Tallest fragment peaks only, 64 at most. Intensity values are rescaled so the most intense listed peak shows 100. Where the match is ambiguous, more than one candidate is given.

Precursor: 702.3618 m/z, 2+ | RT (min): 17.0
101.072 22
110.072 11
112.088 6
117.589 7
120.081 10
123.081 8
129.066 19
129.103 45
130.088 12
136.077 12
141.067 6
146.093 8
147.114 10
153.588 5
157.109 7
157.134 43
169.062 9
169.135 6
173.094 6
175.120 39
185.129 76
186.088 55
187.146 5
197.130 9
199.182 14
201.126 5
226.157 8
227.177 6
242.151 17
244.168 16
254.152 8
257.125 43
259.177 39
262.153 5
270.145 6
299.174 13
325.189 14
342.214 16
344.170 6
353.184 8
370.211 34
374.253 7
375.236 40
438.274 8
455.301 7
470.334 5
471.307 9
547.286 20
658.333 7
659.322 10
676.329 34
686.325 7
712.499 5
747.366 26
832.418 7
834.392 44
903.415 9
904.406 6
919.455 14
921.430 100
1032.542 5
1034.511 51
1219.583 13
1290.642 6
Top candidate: LAGQLSSAQ[Deamidated]GDLSR
Reliability: 0.99
Chemical formula: C57H98N18O23
Monoisotopic mass: 1402.7052 Da
Mass error: +2.7 ppm
Source protein: Putative Outer membrane protein, OmpA/MotB family (NITMOv2_0198, A0A0K2G6R5)
Residues: 109-122
Species: Nitrospira moscoviensis
Precursor neutral mass: 1402.709 Da
Order not shown by the fragments: G10-D11
Explained peaks:
imm. Q 101.072
imm. R-NH3 112.088
int. AG 129.066
y1-H2O 157.109
a2 157.134
y1 175.120
b2 185.129
int. GQ 186.088
int. LS 201.126
b3 242.151
int. AGQ 257.125
y2 262.153
int. GQL 299.174
a4 342.214
b4-NH3 353.184
b4 370.211
y3 375.236
y5 547.286
y6 676.329
y7 747.366
y8 834.392
y9-H2O 903.415
y9-NH3 904.406
y9 921.430
y10 1034.511
y12 1219.583
y13 1290.642

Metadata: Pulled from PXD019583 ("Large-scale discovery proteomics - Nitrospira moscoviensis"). The sample was prepared from Nitrospira moscoviensis. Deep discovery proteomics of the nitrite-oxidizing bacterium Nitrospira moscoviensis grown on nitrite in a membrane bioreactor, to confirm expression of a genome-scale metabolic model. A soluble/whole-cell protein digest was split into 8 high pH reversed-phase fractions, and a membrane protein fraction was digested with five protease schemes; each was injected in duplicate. Sample details: strain: M-1; genome: NZ_CP011801.1; material: cells; medium: NOB mineral salts medium with nitrite; setting: membrane bioreactor, steady state; extract: membrane protein fraction (DDM solubilised). The peptides come from proteins digested with trypsin. What were the spectra measured on? Q Exactive.